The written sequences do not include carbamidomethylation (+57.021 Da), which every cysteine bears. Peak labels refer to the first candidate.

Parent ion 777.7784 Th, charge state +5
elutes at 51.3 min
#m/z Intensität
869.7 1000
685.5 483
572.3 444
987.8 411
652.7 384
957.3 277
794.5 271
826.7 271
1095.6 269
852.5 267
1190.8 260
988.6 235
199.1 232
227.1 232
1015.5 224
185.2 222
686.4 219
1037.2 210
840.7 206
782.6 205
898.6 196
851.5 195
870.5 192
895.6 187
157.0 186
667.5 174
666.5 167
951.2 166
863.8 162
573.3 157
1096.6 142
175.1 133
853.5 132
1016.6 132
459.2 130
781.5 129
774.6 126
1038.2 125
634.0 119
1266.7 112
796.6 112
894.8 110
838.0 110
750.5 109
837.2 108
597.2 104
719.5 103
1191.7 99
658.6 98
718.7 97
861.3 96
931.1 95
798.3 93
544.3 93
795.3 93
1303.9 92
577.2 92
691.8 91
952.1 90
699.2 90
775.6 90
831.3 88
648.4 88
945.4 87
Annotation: 175.1 y1, 459.2 b4, 544.3 a5, 572.3 b5, 573.3 b5 isotope, 634.0 y11 2+, 648.4 y5-H2O, 666.5 y5, 667.5 b6-H2O, 685.5 b6, 686.4 b6 isotope, 781.5 y6, 826.7 y15 2+, 851.5 b8-H2O, 852.5 y7, 853.5 y7 isotope, 869.7 y24 3+, 931.1 y26 3+, 987.8 y18 2+, 1015.5 y8, 1016.6 y8 isotope, 1037.2 y19 2+, 1095.6 b10, 1096.6 b10 isotope, 1190.8 y22 2+, 1266.7 y11, 1303.9 y24 2+
Best match: SFSHLLPSPEPSPEGSYVGQHSQGLGGHYADSYLKR
Certainty: 0.99
Molecular formula: C173H254N48O55; Monoisotopic mass: 3883.8554 Da; Backbone bonds with an ion: 15 of 35; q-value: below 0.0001; Observed mass: 3883.856 Da; Order not shown by the fragments: S1-H4, P7-E10, P11-S12, P13-E14, G15-Y17, G19-H21, S22-L25, G26-H28, S32-K35

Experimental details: Sample from Mus musculus. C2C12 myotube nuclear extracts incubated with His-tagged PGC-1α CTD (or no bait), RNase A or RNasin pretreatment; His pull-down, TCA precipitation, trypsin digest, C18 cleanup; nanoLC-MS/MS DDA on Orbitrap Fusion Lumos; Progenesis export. Digestion was done with trypsin. Expect fragment mass errors of up to 0.5 m/z.